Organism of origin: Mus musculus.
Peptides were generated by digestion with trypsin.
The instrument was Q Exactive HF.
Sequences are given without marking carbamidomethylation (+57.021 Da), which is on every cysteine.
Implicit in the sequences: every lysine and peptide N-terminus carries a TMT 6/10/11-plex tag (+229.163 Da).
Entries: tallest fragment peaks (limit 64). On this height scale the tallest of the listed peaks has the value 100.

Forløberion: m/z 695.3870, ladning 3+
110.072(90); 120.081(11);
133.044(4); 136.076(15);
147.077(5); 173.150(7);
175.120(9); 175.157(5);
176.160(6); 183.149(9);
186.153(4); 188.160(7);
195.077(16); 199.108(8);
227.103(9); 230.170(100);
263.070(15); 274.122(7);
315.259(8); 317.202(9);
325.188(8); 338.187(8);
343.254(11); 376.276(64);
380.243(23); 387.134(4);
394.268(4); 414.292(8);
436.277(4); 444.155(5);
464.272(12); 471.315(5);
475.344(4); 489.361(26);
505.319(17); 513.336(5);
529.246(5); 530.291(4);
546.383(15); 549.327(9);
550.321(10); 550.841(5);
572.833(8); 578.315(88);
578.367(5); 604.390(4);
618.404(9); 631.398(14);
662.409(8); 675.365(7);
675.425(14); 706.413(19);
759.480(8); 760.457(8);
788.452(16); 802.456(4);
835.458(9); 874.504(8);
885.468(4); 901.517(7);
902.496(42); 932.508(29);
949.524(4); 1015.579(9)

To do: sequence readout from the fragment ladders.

Charge 3+ and m/z 695.3870 put the neutral mass of the precursor at 2083.139 Da.

The y ladder begins at 19.018 (water plus a proton) and is read from the C-terminus:
y1 376.276: +357.258 = K(+229.16)
y2 489.361: +113.085 = L/I
y3 546.383: +57.022 = G
y4 706.413: +160.030 = C(+57.02)
y5 835.458: +129.045 = E
y6 932.508: +97.050 = P
Remainder from the last y ion to MH+: 1151.64 = an unresolved gap

Beginning at a proton (1.007), read the b ions from the N-terminus:
b1 317.202: +316.195 = S with the terminal +229.16
b2 464.272: +147.070 = F
b3 578.315: +114.043 = N
b4 675.365: +97.050 = P
b5 788.452: +113.087 = L/I
b6 902.496: +114.044 = N
b7 1015.579: +113.083 = L/I

b 1015.579 plus y 932.508 differs from the neutral mass plus two protons by 137.07 = H

matched_peptide = SFNPINLHPECGIK; calculated_mass = 2083.129 Da. These steps cannot tell L from I.

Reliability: 0.99
Assignments: {"110.072": "imm H", "120.081": "imm F", "133.044": "imm C(cam)", "199.108": "int(PE-CO)", "227.103": "int(PE)", "230.170": "whole tag", "317.202": "b1", "325.188": "int(NPI)", "376.276": "y1", "387.134": "int(PEC)", "436.277": "a2", "444.155": "int(PECG)", "464.272": "b2", "489.361": "y2", "546.383": "y3", "550.321": "a3", "578.315": "b3", "675.365": "b4", "706.413": "y4", "760.457": "a5", "788.452": "b5", "835.458": "y5", "874.504": "a6", "885.468": "b6-NH3", "902.496": "b6", "932.508": "y6", "1015.579": "b7"}